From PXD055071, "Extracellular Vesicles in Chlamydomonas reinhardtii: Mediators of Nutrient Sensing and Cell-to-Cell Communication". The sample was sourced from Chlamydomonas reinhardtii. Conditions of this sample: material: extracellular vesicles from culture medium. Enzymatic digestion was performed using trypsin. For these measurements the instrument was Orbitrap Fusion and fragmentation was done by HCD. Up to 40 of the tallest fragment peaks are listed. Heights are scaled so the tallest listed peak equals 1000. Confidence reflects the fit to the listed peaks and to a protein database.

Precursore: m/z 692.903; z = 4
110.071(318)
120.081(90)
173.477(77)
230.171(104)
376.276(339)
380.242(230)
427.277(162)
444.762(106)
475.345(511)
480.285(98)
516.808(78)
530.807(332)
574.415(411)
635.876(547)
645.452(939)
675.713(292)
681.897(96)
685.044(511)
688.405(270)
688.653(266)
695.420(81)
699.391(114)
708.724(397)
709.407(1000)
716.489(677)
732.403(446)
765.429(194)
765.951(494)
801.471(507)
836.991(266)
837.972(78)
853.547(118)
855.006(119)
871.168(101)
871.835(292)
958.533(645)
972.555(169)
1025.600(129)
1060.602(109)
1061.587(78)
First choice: (tmt)-GK(tmt)DEATPLFLAAAGDHAAVVK(tmt) (0.99)
Modifications: a TMT 6/10/11-plex tag on the N-terminus, a TMT 6/10/11-plex tag on K2 and a TMT 6/10/11-plex tag on K21 | Formula: C117[13C]12H209N28[15N]3O35 | Calculated mass: 2767.5841 Da | Explained intensity: 88% | Backbone bonds with an ion: 16 of 20
Marked peaks: y1 at 376.276 | y2 at 475.345 | y3 at 574.415 | y4 at 645.452 | y5 at 716.489 | y6 at 853.547 | y6++ at 427.277 | y8 at 1025.600 | y15++ at 855.006 | b3++ at 380.242 | b4++ at 444.762 | b5++ at 480.285 | b6 at 1060.602 | b6++ at 530.807 | b8++ at 635.876 | b9++ at 709.407 | b10++ at 765.951 | b11++ at 801.471 | b12++ at 836.991 | b15++ at 958.533 | b16+++ at 685.044 | b17+++ at 708.724 | b18+++ at 732.403 | b19+++ at 765.429 | p-H2O++++ at 688.405 | p-NH3++++ at 688.653 | Imm-H at 110.071 | Imm-F at 120.081 | intact tag at 230.171